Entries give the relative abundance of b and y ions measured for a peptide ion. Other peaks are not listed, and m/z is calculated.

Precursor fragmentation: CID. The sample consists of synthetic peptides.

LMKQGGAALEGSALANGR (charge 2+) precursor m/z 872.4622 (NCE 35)
245.132;0.2 <b2>
346.183;2.2 <y3>
373.227;2.3 <b3>
417.220;7.0 <y4>
437.723;1.7 <y9^2+>
494.265;1.7 <y10^2+>
500.268;3.3 <b10^2+>
501.285;13.7 <b4>
529.783;2.0 <y11^2+>
530.305;5.1 <y5>
558.307;4.6 <b5>
565.302;1.0 <y12^2+>
572.295;2.4 <b12^2+>
601.342;7.0 <y6>
607.814;1.2 <b13^2+>
615.328;4.7 <b6>
622.323;4.1 <y14^2+>
664.356;8.6 <b14^2+>
686.352;7.9 <y15^2+>
686.365;7.9 <b7>
688.374;7.1 <y7>
745.395;39.5 <y8>
750.400;45.0 <y16^2+>
757.403;15.6 <b8>
785.406;6.6 <b17^2+>
874.438;1.8 <y9>
987.522;22.1 <y10>
999.529;11.5 <b10>
1056.551;2.7 <b11>
1058.559;20.6 <y11>
1129.596;100.0 <y12>
1143.583;3.1 <b12>
1186.617;11.5 <y13>
1214.620;5.0 <b13>
1243.639;31.3 <y14>
1327.704;4.2 <b14>
1371.698;18.5 <y15>
1398.741;3.7 <b15>
1499.792;5.1 <y16>
1512.784;2.8 <b16>
1569.805;1.7 <b17>

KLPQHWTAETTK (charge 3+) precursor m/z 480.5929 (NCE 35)
147.113;1.0 <y1>
170.123;0.3 <b3^2+>
175.108;0.6 <y3^2+>
234.152;0.1 <b4^2+>
242.186;6.3 <b2>
248.160;1.1 <y2>
275.148;0.4 <y5^2+>
302.682;4.5 <b5^2+>
325.671;0.7 <y6^2+>
339.239;0.7 <b3>
349.208;5.0 <y3>
395.722;10.9 <b6^2+>
418.711;6.8 <y7^2+>
446.245;5.7 <b7^2+>
467.298;2.6 <b4>
478.251;0.1 <y4>
487.241;6.8 <y8^2+>
546.285;3.7 <b9^2+>
549.288;13.4 <y5>
551.270;2.4 <y9^2+>
596.809;2.3 <b10^2+>
599.796;100.0 <y10^2+>
604.357;12.5 <b5>
647.333;13.5 <b11^2+>
650.336;28.7 <y6>
656.338;61.5 <y11^2+>
790.436;0.4 <b6>
836.415;11.7 <y7>
891.484;0.2 <b7>
962.521;0.1 <b8>
973.474;6.3 <y8>
1091.563;0.2 <b9>
1101.532;0.3 <y9>
1198.585;0.1 <y10>

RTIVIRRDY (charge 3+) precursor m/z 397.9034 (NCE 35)
129.582;3.0 <b2^2+>
182.081;13.0 <y1>
186.124;0.5 <b3^2+>
227.108;1.0 <y3^2+>
235.658;1.5 <b4^2+>
258.156;6.6 <b2>
292.200;1.5 <b5^2+>
370.250;17.6 <b6^2+>
371.240;100.0 <b3>
411.235;6.7 <y6^2+>
448.301;39.7 <b7^2+>
453.209;20.5 <y3>
467.777;17.9 <y7^2+>
470.309;54.2 <b4>
518.301;45.2 <y8^2+>
583.393;23.7 <b5>
609.310;0.5 <y4>
722.394;1.0 <y5>
739.494;2.6 <b6>
821.463;0.4 <y6>
934.547;0.3 <y7>
1035.595;0.1 <y8>